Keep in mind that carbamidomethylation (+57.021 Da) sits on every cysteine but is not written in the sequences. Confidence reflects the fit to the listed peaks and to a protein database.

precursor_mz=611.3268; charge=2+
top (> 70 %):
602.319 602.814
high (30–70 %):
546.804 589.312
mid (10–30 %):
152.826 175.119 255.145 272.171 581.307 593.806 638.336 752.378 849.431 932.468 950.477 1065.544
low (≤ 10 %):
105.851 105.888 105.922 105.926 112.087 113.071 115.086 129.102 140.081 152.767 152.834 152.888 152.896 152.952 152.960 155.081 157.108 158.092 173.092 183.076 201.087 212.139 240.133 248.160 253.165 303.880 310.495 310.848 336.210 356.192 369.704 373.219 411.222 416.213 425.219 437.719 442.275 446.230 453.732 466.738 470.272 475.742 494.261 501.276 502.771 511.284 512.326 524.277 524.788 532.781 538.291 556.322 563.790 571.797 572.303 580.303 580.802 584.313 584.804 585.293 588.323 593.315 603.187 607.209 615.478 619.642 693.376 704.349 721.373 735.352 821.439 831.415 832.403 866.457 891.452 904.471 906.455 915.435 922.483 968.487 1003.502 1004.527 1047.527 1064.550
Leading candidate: EALRNHQTPR - 0.99
Chemical formula: C50H84N20O16 | Calculated monoisotopic mass: 1220.6374 Da | Error: +1.3 ppm | Backbone bonds with an ion: 8 of 9 | Protein: Nondiscriminating glutamyl-tRNA synthetase EARS2, mitochondrial (EARS2, Q5JPH6) | Residues: 153-162 | Species: Homo sapiens | Neutral mass: 1220.639 Da | Stretches of unproven order: L3-R4
Fragment assignments: 602.814 [precursor-NH3++], 602.319 [precursor-H2O++], 546.804 [y(9)++], 752.378 [y(6)], 255.145 [y(2)-NH3], 272.171 [y(2)], 950.477 [b(8)], 175.119 [y(1)], 638.336 [y(5)], 932.468 [b(8)-H2O], 849.431 [b(7)], 721.373 [b(6)], 373.219 [y(3)], 425.219 [b(7)++], 470.272 [b(4)], 501.276 [y(4)], 475.742 [b(8)++], 201.087 [b(2)], 538.291 [y(9)-NH3++], 922.483 [a(8)], 891.452 [y(7)-NH3], 502.771 [y(8)-NH3++], 112.087 [imm. R-NH3], 356.192 [y(3)-NH3], 584.313 [b(5)], 466.738 [b(8)-H2O++], 446.230 [y(7)-NH3++], 1047.527 [b(9)], 173.092 [a(2)], 735.352 [y(6)-NH3], 511.284 [y(8)++], 158.092 [y(1)-NH3], 157.108 [y(1)-H2O], 832.403 [b(7)-NH3], 442.275 [a(4)], 704.349 [b(6)-NH3], 693.376 [a(6)], 831.415 [b(7)-H2O], 183.076 [b(2)-H2O], 821.439 [a(7)], 416.213 [b(7)-H2O++], 556.322 [a(5)]

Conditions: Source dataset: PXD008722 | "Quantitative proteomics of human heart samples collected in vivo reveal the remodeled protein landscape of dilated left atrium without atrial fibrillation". The specimen is from Homo sapiens. Sample conditions: material: right atrium biopsy; clinical group: mitral valve regurgitation; fraction: 11. The proteins were cleaved with trypsin. MS instrument: Q Exactive | fragmentation: HCD.